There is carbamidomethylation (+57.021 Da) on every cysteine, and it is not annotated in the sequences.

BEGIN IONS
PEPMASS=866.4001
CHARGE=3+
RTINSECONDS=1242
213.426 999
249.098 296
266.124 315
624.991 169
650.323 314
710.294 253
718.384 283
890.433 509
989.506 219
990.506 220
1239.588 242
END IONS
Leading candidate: HQGVM(+15.99)VGM(+15.99)GLKDCYVGDEAQSKR
Reliability: low
Precursor neutral mass: 2596.178 Da
Assigned peaks: 249.098: b2-NH3; 266.124: b2; 718.384: y6; 890.433: y8; 989.506: y9; 990.506: y9 13C

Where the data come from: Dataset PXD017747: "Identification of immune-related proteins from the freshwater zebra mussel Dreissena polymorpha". Sample species: Dreissena polymorpha. The peptides result from digestion with trypsin. Mass spectrometer: Q Exactive HF.